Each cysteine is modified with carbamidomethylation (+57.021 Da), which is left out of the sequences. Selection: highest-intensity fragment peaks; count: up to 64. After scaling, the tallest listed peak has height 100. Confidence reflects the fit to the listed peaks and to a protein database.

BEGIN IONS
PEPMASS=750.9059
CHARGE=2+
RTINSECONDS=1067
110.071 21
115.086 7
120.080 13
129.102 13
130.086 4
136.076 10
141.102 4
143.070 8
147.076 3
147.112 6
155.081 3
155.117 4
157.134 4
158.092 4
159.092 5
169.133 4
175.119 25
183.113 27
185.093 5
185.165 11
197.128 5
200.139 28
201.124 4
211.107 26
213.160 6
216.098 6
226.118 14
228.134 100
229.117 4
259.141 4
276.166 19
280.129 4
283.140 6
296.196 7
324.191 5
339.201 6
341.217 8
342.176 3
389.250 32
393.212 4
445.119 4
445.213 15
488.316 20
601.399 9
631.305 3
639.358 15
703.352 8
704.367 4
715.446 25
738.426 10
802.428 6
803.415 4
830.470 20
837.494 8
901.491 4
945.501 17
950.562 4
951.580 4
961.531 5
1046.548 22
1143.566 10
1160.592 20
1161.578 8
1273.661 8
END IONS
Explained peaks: 228.13 = b2+; 389.25 = y3+; 200.14 = a2+; 211.11 = b2-NH3+; 715.45 = y6+; 175.12 = y1+; 1046.55 = y9+; 1160.59 = y10+; 830.47 = y7+; 488.32 = y4+; 276.17 = y2+; 945.50 = y8+; 185.17 = internal LV-CO; 1143.57 = y10-NH3+; 601.40 = y5+; 341.22 = b3+; 1273.66 = y11+; 216.10 = internal NT; 213.16 = internal LV; 324.19 = b3-NH3+; 259.14 = y2-NH3+; 158.09 = y1-NH3+; 342.18 = internal NLN
First choice: LNLNTDDNLVITR
How sure: almost certain, 99%
Alternative assignments: none in contention
Precursor mass error: +1.9 ppm; Bonds covered: 11 of 12; Residues whose order the peaks leave open: L1-N2

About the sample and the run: Protein cleavage by trypsin. MS2 spectra: HCD, acquired on Q Exactive.